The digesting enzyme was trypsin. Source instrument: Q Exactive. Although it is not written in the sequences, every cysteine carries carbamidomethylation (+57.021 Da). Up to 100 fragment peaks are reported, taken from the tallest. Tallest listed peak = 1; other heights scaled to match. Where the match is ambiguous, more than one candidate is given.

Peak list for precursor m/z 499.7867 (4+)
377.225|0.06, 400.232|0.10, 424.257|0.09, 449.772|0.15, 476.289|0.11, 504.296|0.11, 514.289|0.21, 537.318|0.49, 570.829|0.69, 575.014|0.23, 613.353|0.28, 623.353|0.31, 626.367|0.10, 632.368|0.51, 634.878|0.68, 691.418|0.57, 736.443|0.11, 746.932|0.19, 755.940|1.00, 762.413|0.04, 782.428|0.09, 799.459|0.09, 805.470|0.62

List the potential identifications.
- TGDIVEIKLEVPENKRR: very strong

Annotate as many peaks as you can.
{"400.232": "y6++", "449.772": "y7++", "504.296": "y12+++", "514.289": "y8++", "537.318": "y13+++", "570.829": "y9++", "575.014": "y14+++", "613.353": "y15+++", "626.367": "y10-NH3++", "632.368": "y16+++", "634.878": "y10++", "691.418": "y11++", "746.932": "y12-H2O++", "755.940": "y12++", "782.428": "y6-NH3+", "799.459": "y6+", "805.470": "y13++"}